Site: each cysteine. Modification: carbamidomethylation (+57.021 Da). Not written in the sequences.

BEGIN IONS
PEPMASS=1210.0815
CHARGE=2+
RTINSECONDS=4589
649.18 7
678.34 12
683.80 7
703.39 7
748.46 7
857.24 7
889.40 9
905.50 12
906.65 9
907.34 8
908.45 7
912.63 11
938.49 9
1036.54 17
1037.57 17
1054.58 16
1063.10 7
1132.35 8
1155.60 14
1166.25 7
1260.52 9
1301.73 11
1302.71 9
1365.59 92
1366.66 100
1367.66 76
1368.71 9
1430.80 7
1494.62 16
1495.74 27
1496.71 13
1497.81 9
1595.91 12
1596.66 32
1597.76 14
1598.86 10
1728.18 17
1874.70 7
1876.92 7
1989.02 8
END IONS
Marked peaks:
| m/z | ion |
|---|---|
| 649.18 | y(5) |
| 683.80 | y(11)++ |
| 748.46 | y(6) |
| 907.34 | b(8)-H2O |
| 1036.54 | b(9)-H2O |
| 1037.57 | b(9)-NH3 |
| 1054.58 | b(9) |
| 1155.60 | y(9) |
| 1365.59 | y(11) |
| 1494.62 | y(12) |
| 1595.91 | y(13) |
Best match: GFEVLFMTEPIDEYVM(+15.99)QQVK
Reliability: 0.90
Not ruled out: none close
Modified residues: oxidation on M16; Elemental formula: C110H167N23O34S2; Calculated mass: 2418.1487 Da; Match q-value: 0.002; Neutral mass: 2418.148 Da; Residues the ladder does not order: G1-M7, P10-I11, D12-Y14, M16-K20

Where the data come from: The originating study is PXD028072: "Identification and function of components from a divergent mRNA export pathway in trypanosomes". The sample analysed here came from Trypanosoma cruzi Dm28c. Sample conditions: strain: Dm28c; genotype: wild type. The proteins had been digested by trypsin. MS/MS acquired on LTQ Orbitrap XL ETD. Fragment tolerance: 0.5 m/z.